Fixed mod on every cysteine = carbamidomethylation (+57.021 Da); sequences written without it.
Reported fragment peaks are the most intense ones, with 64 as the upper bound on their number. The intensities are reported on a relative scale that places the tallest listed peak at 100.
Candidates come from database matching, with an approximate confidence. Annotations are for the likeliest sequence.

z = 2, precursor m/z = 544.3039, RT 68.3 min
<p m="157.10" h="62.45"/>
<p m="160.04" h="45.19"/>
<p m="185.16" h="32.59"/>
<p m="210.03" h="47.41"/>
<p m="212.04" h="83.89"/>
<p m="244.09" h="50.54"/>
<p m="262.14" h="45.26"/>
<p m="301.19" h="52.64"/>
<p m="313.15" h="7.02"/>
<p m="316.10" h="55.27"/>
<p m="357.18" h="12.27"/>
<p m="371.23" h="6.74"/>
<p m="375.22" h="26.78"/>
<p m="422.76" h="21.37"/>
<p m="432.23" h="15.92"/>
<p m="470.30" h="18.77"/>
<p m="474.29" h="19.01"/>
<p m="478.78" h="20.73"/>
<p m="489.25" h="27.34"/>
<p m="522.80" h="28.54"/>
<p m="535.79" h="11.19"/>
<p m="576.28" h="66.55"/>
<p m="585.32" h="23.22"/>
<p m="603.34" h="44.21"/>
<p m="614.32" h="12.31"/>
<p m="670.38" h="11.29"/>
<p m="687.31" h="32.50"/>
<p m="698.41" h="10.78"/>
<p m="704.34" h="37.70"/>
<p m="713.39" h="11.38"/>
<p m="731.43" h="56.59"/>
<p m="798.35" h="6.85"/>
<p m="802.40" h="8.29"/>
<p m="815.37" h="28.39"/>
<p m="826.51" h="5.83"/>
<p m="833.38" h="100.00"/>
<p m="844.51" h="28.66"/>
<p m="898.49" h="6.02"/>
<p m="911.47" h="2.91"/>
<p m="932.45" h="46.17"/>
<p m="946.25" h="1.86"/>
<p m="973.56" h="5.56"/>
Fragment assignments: 731.43 (y6), 244.09 (b2), 262.14 (y2), 603.34 (y5), 844.51 (y7), 375.22 (y3), 422.76 (y7^2), 474.29 (y4), 470.30 (int LKEV), 614.32 (b5), 357.18 (b3), 535.79 (parent-NH3^2), 371.23 (int ELK), 826.51 (y7-H2O), 973.56 (y8)
Best hit: (+43.01)-AELKEVLDK
Probability correct: 85%
Modifications: carbamylation on the N-terminus | Elemental formula: C47H82N12O17 | Calculated mass: 1086.5921 Da | Explained intensity: 29% | Precursor neutral mass: 1086.593 Da

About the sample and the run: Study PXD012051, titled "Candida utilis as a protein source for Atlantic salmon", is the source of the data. The analysed material came from Salmo salar. Digest: trypsin. What were the spectra measured on? Q Exactive.